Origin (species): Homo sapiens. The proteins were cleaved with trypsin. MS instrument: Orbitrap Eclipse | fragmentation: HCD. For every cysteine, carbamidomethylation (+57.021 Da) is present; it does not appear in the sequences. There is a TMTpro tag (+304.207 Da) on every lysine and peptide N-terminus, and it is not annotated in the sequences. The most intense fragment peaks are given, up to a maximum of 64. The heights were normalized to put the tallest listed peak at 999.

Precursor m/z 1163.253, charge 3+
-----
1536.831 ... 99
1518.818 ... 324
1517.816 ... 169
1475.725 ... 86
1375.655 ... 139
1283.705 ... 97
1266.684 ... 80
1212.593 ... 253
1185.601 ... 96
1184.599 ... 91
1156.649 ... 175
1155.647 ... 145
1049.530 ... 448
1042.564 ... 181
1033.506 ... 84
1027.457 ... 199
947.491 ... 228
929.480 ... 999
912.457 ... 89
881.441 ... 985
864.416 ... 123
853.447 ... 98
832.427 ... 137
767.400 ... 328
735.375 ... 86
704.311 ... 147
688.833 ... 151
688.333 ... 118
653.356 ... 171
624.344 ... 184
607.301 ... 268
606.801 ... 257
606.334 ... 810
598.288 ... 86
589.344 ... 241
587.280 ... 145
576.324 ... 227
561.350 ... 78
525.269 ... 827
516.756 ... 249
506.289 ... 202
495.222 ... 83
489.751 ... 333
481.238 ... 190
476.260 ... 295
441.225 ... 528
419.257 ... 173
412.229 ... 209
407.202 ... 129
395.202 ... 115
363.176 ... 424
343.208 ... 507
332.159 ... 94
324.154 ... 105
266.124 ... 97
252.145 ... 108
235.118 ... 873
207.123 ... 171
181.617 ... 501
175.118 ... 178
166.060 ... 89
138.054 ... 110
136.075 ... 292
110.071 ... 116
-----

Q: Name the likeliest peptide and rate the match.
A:
1) NSFNNPAYYVLEGVPHQLLPPEPPS[Phospho]PAR	99%

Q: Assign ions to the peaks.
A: 110.071 -> H immonium, 136.075 -> Y immonium, 175.118 -> y(1), 207.123 -> int. PH-CO, 235.118 -> int. PH, 266.124 -> int. HQ, 324.154 -> int. PPE, 332.159 -> int. PAY, 343.208 -> y(3), 363.176 -> int. PHQ, 412.229 -> y(4)-H3PO4, 419.257 -> b(1), 476.260 -> int. PHQL, 495.222 -> int. PAYY, 506.289 -> b(2), 589.344 -> int. PHQLL, 606.334 -> y(6)-H3PO4, 653.356 -> b(3), 704.311 -> y(6), 735.375 -> y(7)-H3PO4, 767.400 -> b(4), 832.427 -> y(8)-H3PO4, 853.447 -> a(5), 864.416 -> b(5)-NH3, 881.441 -> b(5), 929.480 -> y(9)-H3PO4, 1027.457 -> y(9), 1042.564 -> y(10)-H3PO4, 1049.530 -> b(7), 1155.647 -> y(11)-H3PO4, 1156.649 -> y(11)-H3PO4 M+1, 1184.599 -> a(8), 1185.601 -> a(8) M+1, 1212.593 -> b(8), 1283.705 -> y(12)-H3PO4, 1375.655 -> b(9), 1517.816 -> y(14)-H3PO4

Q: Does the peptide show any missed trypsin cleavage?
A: None.

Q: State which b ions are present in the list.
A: b1, b2, b3, b4, b5, b7, b8 and b9.

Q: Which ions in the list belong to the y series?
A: y1, y3, y6 and y9.